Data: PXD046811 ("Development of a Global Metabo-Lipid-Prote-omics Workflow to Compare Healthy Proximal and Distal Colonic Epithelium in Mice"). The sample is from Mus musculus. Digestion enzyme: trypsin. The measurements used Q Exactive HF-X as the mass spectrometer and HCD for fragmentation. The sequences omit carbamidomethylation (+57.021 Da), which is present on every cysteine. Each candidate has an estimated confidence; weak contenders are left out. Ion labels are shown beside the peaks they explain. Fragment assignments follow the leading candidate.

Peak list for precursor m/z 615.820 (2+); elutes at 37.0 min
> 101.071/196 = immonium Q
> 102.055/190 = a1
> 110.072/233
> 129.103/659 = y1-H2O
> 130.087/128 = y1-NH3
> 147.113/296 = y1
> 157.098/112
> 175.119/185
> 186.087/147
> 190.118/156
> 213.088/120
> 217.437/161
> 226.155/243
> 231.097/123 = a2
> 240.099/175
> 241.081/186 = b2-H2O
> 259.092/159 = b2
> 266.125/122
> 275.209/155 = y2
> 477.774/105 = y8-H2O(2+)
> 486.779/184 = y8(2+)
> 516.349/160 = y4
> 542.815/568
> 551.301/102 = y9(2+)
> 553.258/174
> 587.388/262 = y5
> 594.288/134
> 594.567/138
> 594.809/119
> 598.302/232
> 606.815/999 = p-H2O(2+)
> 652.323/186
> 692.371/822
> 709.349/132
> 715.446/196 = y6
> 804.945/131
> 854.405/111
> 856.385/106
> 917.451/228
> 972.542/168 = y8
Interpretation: EEEQQALQKK (0.99)
Calculated monoisotopic mass: 1229.6252 Da | Share of listed intensity explained: 47% | Cleavages seen: 7 of 9 | Protein match: Tropomyosin beta chain (Tpm2, P58774)